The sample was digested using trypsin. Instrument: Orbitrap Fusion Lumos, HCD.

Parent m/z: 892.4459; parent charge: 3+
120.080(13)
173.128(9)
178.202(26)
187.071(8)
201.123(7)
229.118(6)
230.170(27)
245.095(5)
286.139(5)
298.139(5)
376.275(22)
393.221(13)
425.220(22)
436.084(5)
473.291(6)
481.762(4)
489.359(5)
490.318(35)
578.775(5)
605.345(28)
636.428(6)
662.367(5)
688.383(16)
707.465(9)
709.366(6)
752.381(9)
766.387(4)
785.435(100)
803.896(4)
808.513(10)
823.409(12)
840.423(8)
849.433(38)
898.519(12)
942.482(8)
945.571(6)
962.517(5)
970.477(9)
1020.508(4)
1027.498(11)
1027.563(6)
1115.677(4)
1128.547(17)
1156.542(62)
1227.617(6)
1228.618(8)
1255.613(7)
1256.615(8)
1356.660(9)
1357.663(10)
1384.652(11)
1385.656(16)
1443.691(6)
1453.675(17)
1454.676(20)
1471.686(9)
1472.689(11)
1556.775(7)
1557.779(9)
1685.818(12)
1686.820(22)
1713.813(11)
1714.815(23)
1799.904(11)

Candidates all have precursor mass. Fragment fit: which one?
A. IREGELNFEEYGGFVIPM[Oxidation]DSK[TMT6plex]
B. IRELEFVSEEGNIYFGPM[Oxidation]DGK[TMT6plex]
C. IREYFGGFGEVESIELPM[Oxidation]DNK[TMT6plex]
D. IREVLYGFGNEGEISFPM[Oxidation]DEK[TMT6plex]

Answer: C

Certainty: high, 99%
Ion assignments: y(1) = 376.275 | y(2) = 490.318 | y(3) = 605.345 | y(4) = 752.381 | y(5) = 849.433 | y(5)^2 = 425.220 | y(6) = 962.517 | y(6)^2 = 481.762 | b(5) = 709.366 | b(6) = 766.387 | b(7) = 823.409 | b(8) = 970.477 | b(9) = 1027.498 | b(10) = 1156.542 | b(10)^2 = 578.775 | b(11) = 1255.613 | b(12) = 1384.652 | b(13) = 1471.686 | b(15) = 1713.813 | y(2)-NH3 = 473.291 | y(4)-CH4SO = 688.383 | y(5)-CH4SO = 785.435 | y(5)-CH4SO^2 = 393.221 | y(6)-CH4SO = 898.519 | y(7)-CH4SO = 1027.563 | b(13)-H2O = 1453.675 | a(8) = 942.482 | a(10) = 1128.547 | a(11) = 1227.617 | a(12) = 1356.660 | a(13) = 1443.691 | a(15) = 1685.818 | internal-SI-CO = 173.128 | internal-GE = 187.071 | internal-SI = 201.123 | internal-EV = 229.118 | internal-PM[Oxidation] = 245.095 | internal-GEV = 286.139 | imm. F = 120.080 | tag ion = 230.170 | a(11) 13C = 1228.618 | b(11) 13C = 1256.615 | a(12) 13C = 1357.663 | b(12) 13C = 1385.656 | b(13)-H2O 13C = 1454.676 | b(13) 13C = 1472.689 | a(15) 13C = 1686.820 | b(15) 13C = 1714.815